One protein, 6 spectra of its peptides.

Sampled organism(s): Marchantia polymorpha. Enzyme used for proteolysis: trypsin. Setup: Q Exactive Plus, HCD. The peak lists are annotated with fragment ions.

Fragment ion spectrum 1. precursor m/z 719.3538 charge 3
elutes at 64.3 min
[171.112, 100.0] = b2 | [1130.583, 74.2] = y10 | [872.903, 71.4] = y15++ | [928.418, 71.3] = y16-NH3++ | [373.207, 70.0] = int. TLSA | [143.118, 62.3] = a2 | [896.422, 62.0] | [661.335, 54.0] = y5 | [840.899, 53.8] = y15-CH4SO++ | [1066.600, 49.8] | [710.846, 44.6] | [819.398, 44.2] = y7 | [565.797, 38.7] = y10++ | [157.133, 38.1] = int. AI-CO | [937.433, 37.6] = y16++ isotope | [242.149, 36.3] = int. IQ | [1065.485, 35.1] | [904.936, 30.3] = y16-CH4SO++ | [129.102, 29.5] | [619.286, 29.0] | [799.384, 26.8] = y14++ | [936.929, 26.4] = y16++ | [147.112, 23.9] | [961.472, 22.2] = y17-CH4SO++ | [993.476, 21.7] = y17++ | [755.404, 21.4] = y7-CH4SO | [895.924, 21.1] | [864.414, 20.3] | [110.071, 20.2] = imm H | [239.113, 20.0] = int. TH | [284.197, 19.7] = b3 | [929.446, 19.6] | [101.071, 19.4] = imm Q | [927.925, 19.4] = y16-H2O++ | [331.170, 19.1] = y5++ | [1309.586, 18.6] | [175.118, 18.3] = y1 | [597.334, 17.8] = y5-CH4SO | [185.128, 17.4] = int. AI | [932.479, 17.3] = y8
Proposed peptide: VAIQM[+15.9949]NDTHPTLSAPELM[+15.9949]R [99%]

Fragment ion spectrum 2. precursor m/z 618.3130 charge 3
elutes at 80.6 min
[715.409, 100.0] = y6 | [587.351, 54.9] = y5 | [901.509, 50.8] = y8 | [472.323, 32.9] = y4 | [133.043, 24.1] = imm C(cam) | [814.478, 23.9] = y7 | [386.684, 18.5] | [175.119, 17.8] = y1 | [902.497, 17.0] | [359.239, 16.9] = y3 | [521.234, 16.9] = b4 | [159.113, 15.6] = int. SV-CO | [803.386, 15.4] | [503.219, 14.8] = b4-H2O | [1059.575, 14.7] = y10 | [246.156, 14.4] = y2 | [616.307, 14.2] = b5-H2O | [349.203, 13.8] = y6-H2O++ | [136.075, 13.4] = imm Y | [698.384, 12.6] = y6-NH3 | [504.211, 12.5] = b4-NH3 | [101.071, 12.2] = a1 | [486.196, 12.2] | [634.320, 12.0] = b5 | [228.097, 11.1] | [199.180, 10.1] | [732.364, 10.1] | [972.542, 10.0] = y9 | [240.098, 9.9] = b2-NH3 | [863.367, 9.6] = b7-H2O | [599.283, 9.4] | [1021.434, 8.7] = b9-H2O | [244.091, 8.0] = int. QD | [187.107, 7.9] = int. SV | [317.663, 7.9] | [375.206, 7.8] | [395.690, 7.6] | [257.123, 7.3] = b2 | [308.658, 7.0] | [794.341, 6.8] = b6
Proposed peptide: QQYTLC[+57.0215]SASVQDIIAR [99%]

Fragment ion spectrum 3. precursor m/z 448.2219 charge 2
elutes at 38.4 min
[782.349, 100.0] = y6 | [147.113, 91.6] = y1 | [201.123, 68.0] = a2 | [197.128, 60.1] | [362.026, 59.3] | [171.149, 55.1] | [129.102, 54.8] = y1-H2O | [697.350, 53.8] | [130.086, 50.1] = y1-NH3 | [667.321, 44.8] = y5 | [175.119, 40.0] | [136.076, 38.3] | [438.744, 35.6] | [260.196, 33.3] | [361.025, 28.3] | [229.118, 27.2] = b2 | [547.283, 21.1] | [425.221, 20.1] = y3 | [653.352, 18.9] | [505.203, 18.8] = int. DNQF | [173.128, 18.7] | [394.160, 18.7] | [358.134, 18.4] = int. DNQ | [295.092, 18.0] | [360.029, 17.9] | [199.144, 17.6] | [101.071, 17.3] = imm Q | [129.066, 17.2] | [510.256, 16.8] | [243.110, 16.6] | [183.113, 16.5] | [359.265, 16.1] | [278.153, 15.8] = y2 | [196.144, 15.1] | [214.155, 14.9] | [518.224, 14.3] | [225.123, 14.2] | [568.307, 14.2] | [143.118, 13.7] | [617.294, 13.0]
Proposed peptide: IDNQFMK [99%]

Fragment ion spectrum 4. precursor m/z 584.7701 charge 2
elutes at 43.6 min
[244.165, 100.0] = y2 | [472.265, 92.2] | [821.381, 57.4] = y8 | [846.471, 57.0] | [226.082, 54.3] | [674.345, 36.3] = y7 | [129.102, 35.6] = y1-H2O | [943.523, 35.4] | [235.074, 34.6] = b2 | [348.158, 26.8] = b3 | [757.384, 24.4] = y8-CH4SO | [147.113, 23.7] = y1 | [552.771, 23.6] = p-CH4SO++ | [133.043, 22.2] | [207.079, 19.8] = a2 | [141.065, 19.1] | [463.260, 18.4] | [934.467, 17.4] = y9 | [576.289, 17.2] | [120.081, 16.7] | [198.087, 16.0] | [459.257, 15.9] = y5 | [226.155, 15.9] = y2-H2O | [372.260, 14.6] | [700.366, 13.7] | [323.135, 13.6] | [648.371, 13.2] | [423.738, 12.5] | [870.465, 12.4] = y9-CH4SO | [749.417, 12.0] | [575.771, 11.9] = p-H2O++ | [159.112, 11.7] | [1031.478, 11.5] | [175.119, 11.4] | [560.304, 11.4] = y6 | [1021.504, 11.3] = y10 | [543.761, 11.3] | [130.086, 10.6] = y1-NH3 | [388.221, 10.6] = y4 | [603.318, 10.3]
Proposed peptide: M[+15.9949]SIM[+15.9949]NTAGSPK [99%]

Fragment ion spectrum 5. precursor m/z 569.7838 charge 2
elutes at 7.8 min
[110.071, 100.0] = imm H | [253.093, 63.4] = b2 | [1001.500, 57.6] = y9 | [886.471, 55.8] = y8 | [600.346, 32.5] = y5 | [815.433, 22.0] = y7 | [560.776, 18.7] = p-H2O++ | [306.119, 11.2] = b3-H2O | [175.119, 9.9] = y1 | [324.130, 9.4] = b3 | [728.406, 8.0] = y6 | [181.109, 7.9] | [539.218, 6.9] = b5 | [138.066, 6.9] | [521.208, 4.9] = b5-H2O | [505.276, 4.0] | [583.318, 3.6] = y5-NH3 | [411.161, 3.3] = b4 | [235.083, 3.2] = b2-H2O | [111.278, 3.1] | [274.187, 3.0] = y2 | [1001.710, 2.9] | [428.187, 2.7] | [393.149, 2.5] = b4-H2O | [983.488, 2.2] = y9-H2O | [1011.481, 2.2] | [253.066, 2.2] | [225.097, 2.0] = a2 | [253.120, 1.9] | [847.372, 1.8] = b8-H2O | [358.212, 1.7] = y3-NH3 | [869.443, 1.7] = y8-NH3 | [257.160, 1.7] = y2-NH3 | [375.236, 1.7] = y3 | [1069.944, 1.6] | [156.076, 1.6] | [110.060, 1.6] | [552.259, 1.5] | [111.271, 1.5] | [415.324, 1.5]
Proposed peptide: HDASQPQTVR [99%]

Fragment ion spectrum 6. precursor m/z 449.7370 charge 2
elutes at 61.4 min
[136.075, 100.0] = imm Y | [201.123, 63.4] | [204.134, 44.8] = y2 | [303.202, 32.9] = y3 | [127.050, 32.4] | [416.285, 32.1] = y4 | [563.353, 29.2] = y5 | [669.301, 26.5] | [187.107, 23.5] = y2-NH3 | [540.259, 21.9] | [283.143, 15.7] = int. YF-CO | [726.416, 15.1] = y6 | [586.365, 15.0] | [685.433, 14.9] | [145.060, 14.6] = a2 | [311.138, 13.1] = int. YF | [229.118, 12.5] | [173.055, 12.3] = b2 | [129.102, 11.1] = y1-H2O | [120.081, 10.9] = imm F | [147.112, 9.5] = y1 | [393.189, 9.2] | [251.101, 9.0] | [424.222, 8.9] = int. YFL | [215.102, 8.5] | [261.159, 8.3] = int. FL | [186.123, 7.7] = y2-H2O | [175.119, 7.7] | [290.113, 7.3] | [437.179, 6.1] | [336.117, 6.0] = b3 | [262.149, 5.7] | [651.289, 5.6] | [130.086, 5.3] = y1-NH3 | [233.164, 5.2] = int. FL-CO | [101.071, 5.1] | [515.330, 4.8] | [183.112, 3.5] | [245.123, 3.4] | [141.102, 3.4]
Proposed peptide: GDYFLVGK [99%]

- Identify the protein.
  Alpha-1,4 glucan phosphorylase (AXG93_4145s1050, A0A176WM91).

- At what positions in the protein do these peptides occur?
  QQYTLCSASVQDIIAR (361-376), VAIQMNDTHPTLSAPELMR (397-415), IDNQFMK (470-476), HDASQPQTVR (540-549), GDYFLVGK (883-890), MSIMNTAGSPK (915-925).

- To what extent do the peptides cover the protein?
  71 of 948 residues; coverage 7%.